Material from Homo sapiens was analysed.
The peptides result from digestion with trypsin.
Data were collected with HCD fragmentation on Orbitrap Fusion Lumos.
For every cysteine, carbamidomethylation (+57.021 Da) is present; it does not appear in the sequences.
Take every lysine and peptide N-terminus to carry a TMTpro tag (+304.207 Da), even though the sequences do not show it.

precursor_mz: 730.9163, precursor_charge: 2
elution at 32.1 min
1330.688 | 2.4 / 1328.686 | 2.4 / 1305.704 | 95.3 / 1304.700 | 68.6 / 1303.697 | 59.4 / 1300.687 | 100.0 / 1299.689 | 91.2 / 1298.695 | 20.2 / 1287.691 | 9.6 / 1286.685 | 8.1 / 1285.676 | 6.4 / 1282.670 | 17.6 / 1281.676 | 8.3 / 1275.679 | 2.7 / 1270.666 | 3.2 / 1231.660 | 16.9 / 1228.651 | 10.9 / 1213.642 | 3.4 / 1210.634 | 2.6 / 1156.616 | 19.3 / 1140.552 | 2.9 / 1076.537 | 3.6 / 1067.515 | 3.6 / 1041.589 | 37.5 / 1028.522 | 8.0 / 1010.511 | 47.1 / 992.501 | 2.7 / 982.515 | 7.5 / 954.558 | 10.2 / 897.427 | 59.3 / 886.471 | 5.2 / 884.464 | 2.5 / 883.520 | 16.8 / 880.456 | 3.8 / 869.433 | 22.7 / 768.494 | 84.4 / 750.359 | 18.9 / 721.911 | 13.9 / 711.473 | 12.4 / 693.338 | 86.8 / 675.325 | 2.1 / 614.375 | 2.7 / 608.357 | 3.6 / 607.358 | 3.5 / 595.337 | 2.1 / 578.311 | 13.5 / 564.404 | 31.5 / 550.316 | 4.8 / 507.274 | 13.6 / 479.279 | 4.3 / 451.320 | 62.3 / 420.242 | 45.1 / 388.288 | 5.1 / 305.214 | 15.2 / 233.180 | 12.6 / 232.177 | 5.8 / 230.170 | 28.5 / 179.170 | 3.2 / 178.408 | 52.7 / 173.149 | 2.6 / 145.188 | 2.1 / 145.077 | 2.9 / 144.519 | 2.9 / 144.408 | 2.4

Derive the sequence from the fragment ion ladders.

From precursor m/z 730.9163 and charge 2+, the neutral mass comes to 1459.818 Da.

y ions, from the C-terminus, starting at water plus a proton (19.018):
y1 451.320: +432.302 = K(+304.21)
y2 564.404: +113.084 = L/I
y3 711.473: +147.069 = F
y4 768.494: +57.021 = G
y5 883.520: +115.026 = D
y6 954.558: +71.038 = A
y7 1041.589: +87.031 = S
Last y ion to MH+: 419.24 = D with the terminal +304.21

b ions read from the N-terminal end; the starting point is a proton (1.007):
b1 420.242: +419.235 = D with the terminal +304.21
b2 507.274: +87.032 = S
b3 578.311: +71.037 = A
b4 693.338: +115.027 = D
b5 750.359: +57.021 = G
b6 897.427: +147.068 = F
b7 1010.511: +113.084 = L/I
How far from the last b ion to MH+ minus water? 432.30 = K(+304.21)

This spectrum was matched to DSADGFLK, which has a computed mass of 1459.817 Da. Note that the steps do not separate L from I.

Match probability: 99%
Peak labels: y1 at 451.32; y2 at 564.40; y3 at 711.47; y4 at 768.49; y5 at 883.52; y6 at 954.56; y7 at 1041.59; b1 at 420.24; b2 at 507.27; b3 at 578.31; b4 at 693.34; b5 at 750.36; b6 at 897.43; b7 at 1010.51; b4-H2O at 675.33; b7-H2O at 992.50; a2 at 479.28; a3 at 550.32; a6 at 869.43; a7 at 982.52; p-H2O^2+ at 721.91; tag ion at 305.21